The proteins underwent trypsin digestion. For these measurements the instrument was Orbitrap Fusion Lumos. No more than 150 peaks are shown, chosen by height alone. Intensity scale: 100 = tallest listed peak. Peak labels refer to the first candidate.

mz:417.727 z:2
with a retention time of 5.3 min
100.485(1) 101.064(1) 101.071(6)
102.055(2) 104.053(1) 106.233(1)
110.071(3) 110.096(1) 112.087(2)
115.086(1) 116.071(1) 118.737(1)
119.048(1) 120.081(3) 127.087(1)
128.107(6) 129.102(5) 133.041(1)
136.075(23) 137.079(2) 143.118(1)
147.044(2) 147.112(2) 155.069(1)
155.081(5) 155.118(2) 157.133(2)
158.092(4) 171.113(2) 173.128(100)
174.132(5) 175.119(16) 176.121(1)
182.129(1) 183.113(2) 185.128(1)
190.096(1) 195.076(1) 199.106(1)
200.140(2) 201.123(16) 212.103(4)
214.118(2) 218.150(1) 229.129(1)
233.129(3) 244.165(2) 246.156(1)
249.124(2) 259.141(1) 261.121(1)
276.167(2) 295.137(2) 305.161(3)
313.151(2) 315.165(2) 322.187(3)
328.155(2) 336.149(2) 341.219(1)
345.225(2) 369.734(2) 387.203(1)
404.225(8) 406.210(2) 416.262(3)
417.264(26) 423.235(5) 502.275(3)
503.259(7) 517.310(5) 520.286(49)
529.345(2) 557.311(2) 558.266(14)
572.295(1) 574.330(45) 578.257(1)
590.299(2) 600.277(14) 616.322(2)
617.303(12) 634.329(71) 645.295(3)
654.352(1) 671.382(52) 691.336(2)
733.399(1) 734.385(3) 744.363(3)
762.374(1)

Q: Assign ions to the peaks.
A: 173.128: a2, 634.329: y5, 520.286: y4, 175.119: y1, 201.123: b2, 617.303: y5-NH3, 503.259: y4-NH3, 423.235: y3, 174.132: a2 M+1, 158.092: y1-NH3, 212.103: int. NP, 120.081: Imm-F, 322.187: y2, 502.275: y4-H2O, 305.161: y2-NH3, 214.118: int. VN, 183.113: b2-H2O, 616.322: y5-H2O, 313.151: int. NPT, 249.124: int. TF, 315.165: b3, 406.210: y3-NH3, 171.113: int. PT-CO, 112.087: Imm-R-NH3, 295.137: int. NPT-H2O, 733.399: y6, 176.121: y1 M+1, 199.106: int. PT

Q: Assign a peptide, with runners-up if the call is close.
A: TVNPTFR
Confidence: almost certain
Runners-up: none in contention

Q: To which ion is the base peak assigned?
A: The signal at m/z 173.128 corresponds to a2, namely the first 2 residues (TV), charge 1+, minus CO.

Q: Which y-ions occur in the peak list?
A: y1, y2, y3, y4, y5 and y6.

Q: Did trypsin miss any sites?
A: No missed sites.